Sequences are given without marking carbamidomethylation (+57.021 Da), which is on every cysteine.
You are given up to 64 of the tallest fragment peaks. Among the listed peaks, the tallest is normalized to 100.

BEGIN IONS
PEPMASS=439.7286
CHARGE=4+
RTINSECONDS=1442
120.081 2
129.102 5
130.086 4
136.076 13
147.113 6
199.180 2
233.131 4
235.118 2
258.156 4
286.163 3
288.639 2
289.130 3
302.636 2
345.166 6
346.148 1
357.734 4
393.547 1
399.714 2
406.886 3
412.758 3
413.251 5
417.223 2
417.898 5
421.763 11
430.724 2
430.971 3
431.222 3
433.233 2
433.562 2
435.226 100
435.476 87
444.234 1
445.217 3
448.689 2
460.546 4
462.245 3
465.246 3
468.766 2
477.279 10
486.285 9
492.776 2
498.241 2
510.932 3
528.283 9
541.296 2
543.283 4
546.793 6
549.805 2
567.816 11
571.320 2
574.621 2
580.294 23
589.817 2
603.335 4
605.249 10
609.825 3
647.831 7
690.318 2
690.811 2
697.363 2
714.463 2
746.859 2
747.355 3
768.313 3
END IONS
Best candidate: QPHVCYEQAQRLVK
Posterior probability: 99%
Other possibilities: n/a
Modifications: only the fixed ones; Theoretical neutral mass: 1754.8886 Da; Mass error: -1.9 ppm; Bonds covered: 9 of 13; Neutral mass: 1754.885 Da; Residues whose order the peaks leave open: A9-V13
Peak annotations: y1-H2O at 129.102; y1-NH3 at 130.086; Y immonium at 136.076; y1 at 147.113; PH internal at 235.118; b5-H2O++ at 302.636; b3-H2O at 345.166; b3-NH3 at 346.148; y6++ at 357.734; y7-NH3++ at 413.251; y7++ at 421.763; parent-H2O++++ at 435.226; parent-NH3++++ at 435.476; b4-H2O at 444.234; b4-NH3 at 445.217; b7-H2O++ at 448.689; b4 at 462.245; y11+++ at 465.246; y8-H2O++ at 477.279; y8++ at 486.285; y12+++ at 510.932; y13+++ at 543.283; y9++ at 567.816; b5-NH3 at 605.249; y10++ at 647.831; b11-H2O++ at 690.318; b11-NH3++ at 690.811; y11++ at 697.363; y6 at 714.463; b12-H2O++ at 746.859; b12-NH3++ at 747.355; b6-NH3 at 768.313

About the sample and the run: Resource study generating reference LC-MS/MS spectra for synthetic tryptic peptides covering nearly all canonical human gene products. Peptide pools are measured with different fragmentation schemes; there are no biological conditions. Recorded for this sample: run type: standard. Spectra were acquired by HCD fragmentation. The sample consists of synthetic peptides.